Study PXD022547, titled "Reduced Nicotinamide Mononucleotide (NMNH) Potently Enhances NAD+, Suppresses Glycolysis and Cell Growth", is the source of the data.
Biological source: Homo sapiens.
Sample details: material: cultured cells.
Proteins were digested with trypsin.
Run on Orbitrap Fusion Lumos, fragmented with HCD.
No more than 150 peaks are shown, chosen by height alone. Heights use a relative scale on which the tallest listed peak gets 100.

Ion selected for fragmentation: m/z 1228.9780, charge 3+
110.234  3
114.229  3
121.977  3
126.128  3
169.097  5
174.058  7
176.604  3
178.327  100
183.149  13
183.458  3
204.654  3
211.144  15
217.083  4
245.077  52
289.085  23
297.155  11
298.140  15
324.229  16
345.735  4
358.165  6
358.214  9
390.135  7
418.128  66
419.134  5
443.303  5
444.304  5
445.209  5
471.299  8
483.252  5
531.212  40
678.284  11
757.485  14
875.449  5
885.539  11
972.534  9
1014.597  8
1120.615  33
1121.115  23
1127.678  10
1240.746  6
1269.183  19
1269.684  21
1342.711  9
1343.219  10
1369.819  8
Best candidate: (ac)-MDELFPLIFPAEPAQASGPYVEIIEQPK(tmt)QR 99%
Modifications: acetylation on the N-terminus and a TMT 6/10/11-plex tag on K28 | Formula: C167[13C]4H263N38[15N]O49S | Precursor error: +0.3 ppm | Intensity explained: 77% | Cleavages seen: 15 of 29 | Taxon: Homo sapiens
Peak annotations:
mz,ion
126.13,reporter
169.10,internal PA
174.06,b1
183.15,internal PL-CO
211.14,internal PL
217.08,internal DE-CO
245.08,internal DE
289.09,b2
297.16,internal PAQ
298.14,internal PAE
324.23,internal PLI
358.21,internal LFP
390.14,a3
418.13,b3
419.13,b3 iso1
445.21,internal FPAE
471.30,internal LFPL
531.21,b4
678.28,b5
757.49,y4
885.54,y5
972.53,y15 2+
1014.60,y6
1120.62,y18 2+
1121.12,y18 2+ iso1
1127.68,y7
1240.75,y8
1269.18,y21 2+
1269.68,y21 2+ iso1
1342.71,y22 2+
1343.22,y22 2+ iso1
1369.82,y9